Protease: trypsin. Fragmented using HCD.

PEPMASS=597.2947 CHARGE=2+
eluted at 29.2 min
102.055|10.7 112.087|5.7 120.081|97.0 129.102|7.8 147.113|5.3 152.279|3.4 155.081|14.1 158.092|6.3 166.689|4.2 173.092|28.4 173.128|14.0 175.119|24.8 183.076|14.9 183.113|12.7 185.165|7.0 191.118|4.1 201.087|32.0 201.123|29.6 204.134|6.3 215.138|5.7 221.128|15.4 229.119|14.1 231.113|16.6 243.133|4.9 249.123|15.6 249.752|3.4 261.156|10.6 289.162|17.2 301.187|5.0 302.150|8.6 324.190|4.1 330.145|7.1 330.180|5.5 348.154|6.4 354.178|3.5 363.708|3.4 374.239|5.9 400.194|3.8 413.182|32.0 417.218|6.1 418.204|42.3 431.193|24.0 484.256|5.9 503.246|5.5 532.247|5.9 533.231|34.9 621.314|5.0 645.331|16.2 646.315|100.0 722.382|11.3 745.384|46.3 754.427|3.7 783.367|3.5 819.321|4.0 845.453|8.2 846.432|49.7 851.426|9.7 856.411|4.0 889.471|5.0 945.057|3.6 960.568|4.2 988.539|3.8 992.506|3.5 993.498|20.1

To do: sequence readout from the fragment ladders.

For precursor m/z 597.2947 and charge 2+: neutral mass 1192.575 Da.

Stepping through the y ions from the C-terminus, beginning from water plus a proton (19.018):
y1 175.119: +156.101 = R
y2 289.162: +114.043 = N
y3 418.204: +129.042 = possibly E
y4 533.231: +115.027 = D
y5 646.315: +113.084 = L/I
y6 745.384: +99.069 = V
y7 846.432: +101.048 = T
y8 993.498: +147.066 = F
Subtracting the last y ion from MH+: 200.08 = perhaps A + E (order unknown)

b series (read from the N-terminus; start 1.007, a proton):
b2 201.087: +200.080 = perhaps A + E (order unknown)
b3 348.154: +147.067 = F

These steps get as far as <200.080>FTVLD<129.042>NR, leaving the gaps open. Any L could be I.

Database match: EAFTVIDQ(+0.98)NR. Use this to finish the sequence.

- EA: calculated 200.080, observed 200.080
- Q(+0.98): calculated 129.043, observed 129.042
Peptide mass: 1192.572 Da (calculated).

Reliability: fairly confident
Competing matches: EAFTVIDQN(+0.98)R - doubtful
Fragment assignments, taking the likeliest candidate:
- 175.119: y1
- 289.162: y2
- 418.204: y3
- 533.231: y4
- 646.315: y5
- 745.384: y6
- 846.432: y7
- 993.498: y8
- 201.087: b2
- 348.154: b3
- 158.092: y1-NH3
- 400.194: y3-H2O
- 183.076: b2-H2O
- 330.145: b3-H2O
- 431.193: b4-H2O
- 102.055: a1
- 173.092: a2
- 173.128: int TV-CO
- 183.113: int TV-H2O
- 201.123: int TV
- 221.128: int FT-CO
- 229.119: int ID
- 231.113: int FT-H2O
- 249.123: int FT
- 112.087: R-NH3 immonium
- 120.081: F immonium